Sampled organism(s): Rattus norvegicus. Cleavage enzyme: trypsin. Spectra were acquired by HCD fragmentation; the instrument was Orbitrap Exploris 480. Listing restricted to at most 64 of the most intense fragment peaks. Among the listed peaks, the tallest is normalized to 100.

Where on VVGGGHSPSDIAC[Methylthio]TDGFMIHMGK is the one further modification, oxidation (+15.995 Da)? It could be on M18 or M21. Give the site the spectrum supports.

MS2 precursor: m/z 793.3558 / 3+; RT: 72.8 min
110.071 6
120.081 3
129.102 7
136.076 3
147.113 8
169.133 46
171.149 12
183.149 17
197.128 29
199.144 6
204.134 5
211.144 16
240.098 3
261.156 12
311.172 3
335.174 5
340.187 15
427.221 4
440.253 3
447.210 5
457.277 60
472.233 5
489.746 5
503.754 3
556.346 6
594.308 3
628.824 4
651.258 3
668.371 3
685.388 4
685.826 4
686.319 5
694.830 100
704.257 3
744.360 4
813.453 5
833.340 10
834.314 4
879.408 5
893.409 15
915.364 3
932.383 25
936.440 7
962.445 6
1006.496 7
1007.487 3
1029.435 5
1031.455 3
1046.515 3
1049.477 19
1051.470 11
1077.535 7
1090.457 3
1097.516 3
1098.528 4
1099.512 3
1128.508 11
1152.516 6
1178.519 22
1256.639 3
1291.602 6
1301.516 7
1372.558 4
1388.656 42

Modification site M18, peptide VVGGGHSPSDIAC[Methylthio]TDGFM[Oxidation]IHMGK. The signal assigned to y3 at 335.174 and y4 at 472.233 is compatible with M18 and not with M21.

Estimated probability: 0.99
Assigned peaks:
ion	m/z
b10	893.41
a2	171.15
y9	1051.47
y1	147.11
y8	936.44
b12	1077.54
b11	1006.50
y11	1301.52
y1-H2O	129.10
b2	199.14
H immonium	110.07
y10	1152.52
y4	472.23
y2	204.13
b10++	447.21
y3	335.17
y12	1372.56
y21++	1090.46
F immonium	120.08
y11++	651.26
b7	594.31
b11++	503.75